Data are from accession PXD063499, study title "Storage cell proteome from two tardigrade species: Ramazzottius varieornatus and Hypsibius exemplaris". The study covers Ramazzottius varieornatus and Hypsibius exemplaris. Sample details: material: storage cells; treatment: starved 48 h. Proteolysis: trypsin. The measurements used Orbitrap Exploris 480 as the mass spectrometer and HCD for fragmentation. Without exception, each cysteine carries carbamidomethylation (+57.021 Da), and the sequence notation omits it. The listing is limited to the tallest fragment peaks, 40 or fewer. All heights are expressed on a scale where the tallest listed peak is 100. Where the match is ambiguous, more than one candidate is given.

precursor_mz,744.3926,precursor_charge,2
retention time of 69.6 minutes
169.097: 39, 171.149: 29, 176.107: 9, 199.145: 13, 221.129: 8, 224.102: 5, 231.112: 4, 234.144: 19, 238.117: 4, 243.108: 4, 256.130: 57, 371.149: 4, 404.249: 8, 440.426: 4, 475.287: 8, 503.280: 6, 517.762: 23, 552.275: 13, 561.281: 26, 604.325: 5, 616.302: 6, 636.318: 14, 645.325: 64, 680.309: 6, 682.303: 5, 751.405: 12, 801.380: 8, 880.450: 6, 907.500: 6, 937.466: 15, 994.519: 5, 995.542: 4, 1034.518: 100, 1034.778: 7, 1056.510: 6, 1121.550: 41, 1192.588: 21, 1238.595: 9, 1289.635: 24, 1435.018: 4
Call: VVPASPGEFEAGISK, very strong, 99%
Formula: C67H106N16O22
Theoretical neutral mass: 1486.7668 Da
Mass error: +2.6 ppm
Explained intensity: 83%
Cleavages seen: 11 of 14
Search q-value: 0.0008
Precursor neutral mass: 1486.771 Da
Termini: one end was not made by the enzyme
Assignments: internal PA at 169.097 | a2 at 171.149 | b2 at 199.145 | y2 at 234.144 | internal PAS-18 at 238.117 | internal PAS at 256.130 | y4 at 404.249 | y5 at 475.287 | y10^2 at 517.762 | y11-18^2 at 552.275 | y11^2 at 561.281 | y6 at 604.325 | y13-18^2 at 636.318 | y13^2 at 645.325 | y7 at 751.405 | y8 at 880.450 | y9 at 937.466 | y10 at 1034.518 | y11 at 1121.550 | y12 at 1192.588 | y13 at 1289.635